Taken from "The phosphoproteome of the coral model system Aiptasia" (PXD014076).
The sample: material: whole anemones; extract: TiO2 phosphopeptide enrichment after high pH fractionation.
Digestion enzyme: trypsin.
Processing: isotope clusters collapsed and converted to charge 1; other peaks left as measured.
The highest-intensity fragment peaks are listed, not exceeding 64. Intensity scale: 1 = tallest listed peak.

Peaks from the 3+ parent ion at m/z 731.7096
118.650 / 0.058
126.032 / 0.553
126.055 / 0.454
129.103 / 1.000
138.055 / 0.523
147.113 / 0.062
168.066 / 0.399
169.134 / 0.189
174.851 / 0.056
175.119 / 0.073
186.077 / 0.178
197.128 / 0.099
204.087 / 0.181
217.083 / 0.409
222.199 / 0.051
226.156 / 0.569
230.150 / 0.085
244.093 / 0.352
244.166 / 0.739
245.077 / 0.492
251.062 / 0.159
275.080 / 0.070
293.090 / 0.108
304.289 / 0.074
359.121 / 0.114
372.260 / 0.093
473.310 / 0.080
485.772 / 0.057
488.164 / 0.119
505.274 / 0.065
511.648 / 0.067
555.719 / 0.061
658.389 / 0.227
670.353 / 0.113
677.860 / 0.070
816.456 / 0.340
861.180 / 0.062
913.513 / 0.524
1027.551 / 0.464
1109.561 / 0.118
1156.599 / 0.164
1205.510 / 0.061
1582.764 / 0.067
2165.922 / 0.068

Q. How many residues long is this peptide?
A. 21 residues.

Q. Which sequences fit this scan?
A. DENEKPKPVEGGPGTGQTKPK [near certain]

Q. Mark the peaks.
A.
y1-18: 129.103
y1: 147.113
int. PV-28: 169.134
int. PV: 197.128
a2: 217.083
y2-18: 226.156
int. TK: 230.150
int. EN: 244.093
y2: 244.166
b2: 245.077
b3: 359.121
y3: 372.260
y4: 473.310
y10^2: 485.772
b4: 488.164
y11-18^2: 505.274
y6: 658.389
y8: 816.456
y9: 913.513
y11: 1027.551
y12: 1156.599

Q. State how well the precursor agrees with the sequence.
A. The m/z should be 731.7097 in theory, so the error is -0.2 ppm.